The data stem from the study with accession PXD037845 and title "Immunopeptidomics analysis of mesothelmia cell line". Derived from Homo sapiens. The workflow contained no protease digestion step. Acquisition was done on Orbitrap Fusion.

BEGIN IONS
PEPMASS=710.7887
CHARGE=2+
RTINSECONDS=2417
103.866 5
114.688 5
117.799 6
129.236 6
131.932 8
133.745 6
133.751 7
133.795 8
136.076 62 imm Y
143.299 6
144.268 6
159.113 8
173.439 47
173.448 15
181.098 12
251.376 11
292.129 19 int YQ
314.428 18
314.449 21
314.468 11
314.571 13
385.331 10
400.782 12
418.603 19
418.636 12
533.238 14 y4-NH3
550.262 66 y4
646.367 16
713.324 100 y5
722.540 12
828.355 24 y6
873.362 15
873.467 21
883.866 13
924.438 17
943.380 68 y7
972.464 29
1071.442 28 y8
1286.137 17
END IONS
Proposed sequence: GEYQDDYPRDY
Posterior probability: 0.99
Modifications: none
Theoretical neutral mass: 1419.5579 Da
Intensity explained: 48%
Cleavages seen: 5 of 10
From protein: Calponin-3 (CNN3, Q15417)
Stretches of unproven order: G1-Y3, P8-Y11